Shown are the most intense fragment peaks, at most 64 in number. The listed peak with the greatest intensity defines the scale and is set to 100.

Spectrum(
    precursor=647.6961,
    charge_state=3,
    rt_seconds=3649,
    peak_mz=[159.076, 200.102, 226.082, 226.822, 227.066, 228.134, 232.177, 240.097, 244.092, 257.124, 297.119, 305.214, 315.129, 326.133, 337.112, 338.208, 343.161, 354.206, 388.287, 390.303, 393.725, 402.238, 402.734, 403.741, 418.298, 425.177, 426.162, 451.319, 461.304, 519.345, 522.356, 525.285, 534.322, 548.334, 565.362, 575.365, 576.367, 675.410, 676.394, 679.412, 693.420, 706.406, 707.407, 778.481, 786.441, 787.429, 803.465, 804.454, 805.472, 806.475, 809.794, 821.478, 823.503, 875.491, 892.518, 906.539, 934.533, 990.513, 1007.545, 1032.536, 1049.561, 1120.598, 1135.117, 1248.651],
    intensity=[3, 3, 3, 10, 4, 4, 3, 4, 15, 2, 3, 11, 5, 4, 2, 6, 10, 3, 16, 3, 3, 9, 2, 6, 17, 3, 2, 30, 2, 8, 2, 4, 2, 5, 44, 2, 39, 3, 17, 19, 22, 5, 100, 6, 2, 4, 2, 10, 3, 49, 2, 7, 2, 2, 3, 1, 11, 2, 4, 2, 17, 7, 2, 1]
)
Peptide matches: {"(+304.21)-LTGMVQDAQQNK(+304.21)": "99%"}
Elemental formula: C70[13C]14H143N19[15N]4O26S
Precursor mass error: +0.9 ppm
Matched intensity: 81%
Neutral mass: 1940.066 Da
Fragment matches:
707.407 b4
806.475 b5
565.362 y2
576.367 b3
451.319 y1
693.420 y3
679.412 a4
418.298 b1
1049.561 b7
676.394 y3-17
244.092 internal-QD
934.533 b6
305.214 whole tag
804.454 y4-17
343.161 internal-VQD
519.345 b2
1120.598 b8
821.478 y4
778.481 a5
315.129 internal-QDA
548.334 y2-17
228.134 internal-VQ
1007.545 y6
200.102 internal-AQ
675.410 y3-18
892.518 y5
159.076 internal-TG
390.303 a1
257.124 internal-QQ
990.513 y6-17
402.734 y4-17(2+)
803.465 y4-18
875.491 y5-17
1032.536 b7-17
1248.651 b9
906.539 a6

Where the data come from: The digestion used trypsin. Spectra were acquired on Orbitrap Fusion Lumos.